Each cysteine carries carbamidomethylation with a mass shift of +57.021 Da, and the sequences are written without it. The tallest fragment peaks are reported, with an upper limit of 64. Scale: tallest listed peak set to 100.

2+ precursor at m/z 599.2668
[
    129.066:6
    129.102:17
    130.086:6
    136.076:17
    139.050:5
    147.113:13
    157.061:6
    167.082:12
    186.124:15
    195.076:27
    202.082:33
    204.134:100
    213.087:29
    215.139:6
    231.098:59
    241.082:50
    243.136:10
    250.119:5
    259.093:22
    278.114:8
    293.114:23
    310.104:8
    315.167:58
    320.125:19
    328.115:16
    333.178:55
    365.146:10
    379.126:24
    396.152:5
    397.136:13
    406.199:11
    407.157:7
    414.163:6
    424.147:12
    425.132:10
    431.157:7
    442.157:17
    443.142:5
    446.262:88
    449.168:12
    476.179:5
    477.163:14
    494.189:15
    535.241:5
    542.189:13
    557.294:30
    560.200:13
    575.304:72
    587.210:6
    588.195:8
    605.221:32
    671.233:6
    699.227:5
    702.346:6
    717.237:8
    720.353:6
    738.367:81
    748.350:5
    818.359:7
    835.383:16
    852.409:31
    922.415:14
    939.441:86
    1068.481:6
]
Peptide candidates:
* EESNYELEGK, confident, 99%
Modified residues: none | Elemental formula: C50H76N12O22 | Precursor error: -0.6 ppm | Explained intensity: 78% | Backbone bonds with an ion: 9 of 9 | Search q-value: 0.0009 | Measured neutral mass: 1196.519 Da
Ion assignments: y2 204.134, y4 446.262, y8 939.441, y6 738.367, y5 575.304, a2 231.098, y3-H2O 315.167, y3 333.178, b2-H2O 241.082, int SN 202.082, b5-H2O 605.221, y7 852.409, y5-H2O 557.294, int YE 293.114, b2 259.093, b4-H2O 442.157, y1-H2O 129.102, imm(Y) 136.076, b3-H2O 328.115, y7-NH3 835.383, y2-H2O 186.124, int ESNY 494.189, y8-NH3 922.415, y1 147.113, int YEL 406.199, int EL 243.136, int SNY 365.146, int NY 278.114, int NYE 407.157, y6-H2O 720.353, int EL-CO 215.139, y1-NH3 130.086, y9 1068.481, int NY-CO 250.119, b4-NH3 443.142, int YELE 535.241

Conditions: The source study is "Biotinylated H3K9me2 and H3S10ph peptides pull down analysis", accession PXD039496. Taxon: Mus musculus. Sample conditions: strain: EGFP-SSC cell line; material: spermatogonial stem cell lysate; time: 48 h differentiation co-culture; extract: biotin-streptavidin peptide pull-down, on-bead digest. The digest was prepared with trypsin. The experiment used Orbitrap Fusion Lumos as its mass spectrometer. Multiply charged fragments may be listed at their singly charged m/z, since the data were charge-deconvoluted.